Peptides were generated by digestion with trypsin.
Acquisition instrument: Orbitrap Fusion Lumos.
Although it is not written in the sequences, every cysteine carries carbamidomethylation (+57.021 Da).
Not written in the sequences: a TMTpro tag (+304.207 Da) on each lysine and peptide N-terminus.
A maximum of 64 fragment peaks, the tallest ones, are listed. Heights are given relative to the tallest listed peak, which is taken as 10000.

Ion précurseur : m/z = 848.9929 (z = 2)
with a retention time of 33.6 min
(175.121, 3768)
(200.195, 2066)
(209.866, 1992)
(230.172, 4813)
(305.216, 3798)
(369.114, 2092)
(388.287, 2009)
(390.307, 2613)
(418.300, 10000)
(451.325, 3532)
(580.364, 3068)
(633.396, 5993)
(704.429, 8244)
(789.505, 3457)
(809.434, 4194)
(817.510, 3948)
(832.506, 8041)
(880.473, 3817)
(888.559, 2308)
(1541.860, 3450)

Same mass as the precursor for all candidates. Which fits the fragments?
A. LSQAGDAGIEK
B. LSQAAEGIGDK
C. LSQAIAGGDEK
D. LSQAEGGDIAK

Option C: LSQAIAGGDEK. Matches among the b and y ions: 5 for A, 4 for B, 9 for C and 4 for D.

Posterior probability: 99%
Interpreted peaks: y1+ +K at 451.325 | y2+ +E at 580.364 | y5+ +GGD at 809.434 | y6+ +A at 880.473 | b1+ +L at 418.300 | b3+ +SQ at 633.396 | b4+ +A at 704.429 | b5+ +I at 817.510 | b6+ +A at 888.559 | a1+ at 390.307 | whole tag at 305.216